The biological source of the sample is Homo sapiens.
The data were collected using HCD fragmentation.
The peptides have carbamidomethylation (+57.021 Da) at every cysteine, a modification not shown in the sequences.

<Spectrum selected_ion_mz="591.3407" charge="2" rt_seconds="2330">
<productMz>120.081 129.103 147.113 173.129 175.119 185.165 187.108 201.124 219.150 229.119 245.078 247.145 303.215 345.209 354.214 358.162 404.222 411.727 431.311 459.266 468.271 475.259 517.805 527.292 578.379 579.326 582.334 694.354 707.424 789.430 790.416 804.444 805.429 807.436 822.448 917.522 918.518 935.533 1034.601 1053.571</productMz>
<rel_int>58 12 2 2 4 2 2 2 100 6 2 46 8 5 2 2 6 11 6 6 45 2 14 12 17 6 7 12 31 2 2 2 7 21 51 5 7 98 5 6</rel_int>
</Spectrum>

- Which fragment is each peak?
  * 147.113 = y1+
* 303.215 = y2+
* 431.311 = y3+
* 578.379 = y4+
* 707.424 = y5+
* 354.214 = y5++
* 822.448 = y6+
* 411.727 = y6++
* 935.533 = y7+
* 468.271 = y7++
* 1034.601 = y8+
* 517.805 = y8++
* 247.145 = b2+
* 475.259 = b4+
* 129.103 = y1-H2O+
* 345.209 = y5-H2O++
* 804.444 = y6-H2O+
* 805.429 = y6-NH3+
* 917.522 = y7-H2O+
* 459.266 = y7-H2O++
* 219.150 = a2+
* 582.334 = precursor-H2O++
* 201.124 = int LD-CO
* 229.119 = int LD
* 245.078 = int DE
* 358.162 = int LDE
* 120.081 = Imm-F

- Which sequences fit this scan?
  {"FVLDEFKRK": "confident"}

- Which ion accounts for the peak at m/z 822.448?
  For m/z 822.448, the assignment is y6+: the last 6 residues (DEFKRK), charge 1+.

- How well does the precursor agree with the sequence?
  The computed m/z is 591.3375; the error is therefore +5.4 ppm.

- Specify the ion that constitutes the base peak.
  You are looking at a2+ at m/z 219.150, which corresponds to the first 2 residues (FV), charge 1+, minus CO.

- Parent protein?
  Elongation factor 1-gamma (EEF1G, P26641), residues 288 to 296.